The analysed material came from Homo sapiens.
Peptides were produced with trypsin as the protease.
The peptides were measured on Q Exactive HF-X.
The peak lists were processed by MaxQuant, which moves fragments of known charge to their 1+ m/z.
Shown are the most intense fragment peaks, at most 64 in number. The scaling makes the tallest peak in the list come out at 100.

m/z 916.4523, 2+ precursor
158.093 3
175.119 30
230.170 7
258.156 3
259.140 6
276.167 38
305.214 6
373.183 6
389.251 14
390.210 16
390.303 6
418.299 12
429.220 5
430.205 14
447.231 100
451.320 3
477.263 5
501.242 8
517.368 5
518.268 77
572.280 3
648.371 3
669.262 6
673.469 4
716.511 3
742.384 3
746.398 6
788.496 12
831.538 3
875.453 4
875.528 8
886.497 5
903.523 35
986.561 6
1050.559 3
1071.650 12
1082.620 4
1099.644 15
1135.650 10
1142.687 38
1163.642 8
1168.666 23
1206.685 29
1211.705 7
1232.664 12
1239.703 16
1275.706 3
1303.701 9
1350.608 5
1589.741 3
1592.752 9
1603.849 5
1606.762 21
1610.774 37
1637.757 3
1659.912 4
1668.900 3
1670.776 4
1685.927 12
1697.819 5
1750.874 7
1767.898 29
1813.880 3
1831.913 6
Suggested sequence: [+304.2071]-IVRDDM[+15.9949]LC[+47.9847]AGNTR
Estimated probability: 0.90
Explained intensity: 56% | Backbone bonds with an ion: 12 of 12 | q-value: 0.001 | Measured neutral mass: 1830.890 Da
Explained peaks: y1 at 175.119; y2 at 276.167; y3 at 390.210; y4 at 447.231; y5 at 518.268; y6 at 669.262; b1 at 418.299; b2 at 517.368; b3 at 673.469; b4 at 788.496; b5 at 903.523; b6 at 1050.559; b7 at 1163.642; y1-17 at 158.093; y2-18 at 258.156; y2-17 at 259.140; y3-17 at 373.183; y4-18 at 429.220; y4-17 at 430.205; y5-17 at 501.242; y12-64 at 1350.608; b5-17 at 886.497; b6-64 at 986.561; b7-64 at 1099.644; a1 at 390.303; a5 at 875.528; a7 at 1135.650; cleaved tag at 305.214